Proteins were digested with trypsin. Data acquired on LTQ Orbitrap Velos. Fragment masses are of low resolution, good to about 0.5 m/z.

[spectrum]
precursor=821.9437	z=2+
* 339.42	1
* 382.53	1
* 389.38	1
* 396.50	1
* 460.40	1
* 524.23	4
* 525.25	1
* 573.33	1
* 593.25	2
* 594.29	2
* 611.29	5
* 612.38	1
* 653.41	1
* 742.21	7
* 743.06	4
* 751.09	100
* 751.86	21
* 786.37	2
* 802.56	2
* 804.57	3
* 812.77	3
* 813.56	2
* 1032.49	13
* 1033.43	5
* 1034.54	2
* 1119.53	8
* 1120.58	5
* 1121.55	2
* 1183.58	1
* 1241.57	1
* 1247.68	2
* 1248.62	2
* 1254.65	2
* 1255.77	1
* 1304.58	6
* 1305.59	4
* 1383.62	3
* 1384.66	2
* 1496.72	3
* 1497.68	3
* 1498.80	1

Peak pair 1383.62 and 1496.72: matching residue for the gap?
Gap 113.10: leucine or isoleucine (L/I), residue mass 113.08.

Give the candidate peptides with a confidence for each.
#1 AAPVGQSPFSQLAEIK - 0.99

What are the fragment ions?
y14++ = 751.09, y9 = 1032.49, y10 = 1119.53, y12 = 1304.58, y10 M+1 = 1120.58, y9 M+1 = 1033.43, b7 = 611.29, y12 M+1 = 1305.59, b6 = 524.23, parent-H2O++ = 812.77, b14 = 1383.62, b15 M+1 = 1497.68, b15 = 1496.72, y11 = 1247.68, b14 M+1 = 1384.66, b7-NH3 = 594.29, y15++ = 786.37, y11 M+1 = 1248.62, b13 = 1254.65, b7-H2O = 593.25, b12 = 1183.58, b6 M+1 = 525.25, b7 M+1 = 612.38, y5 = 573.33, b13 M+1 = 1255.77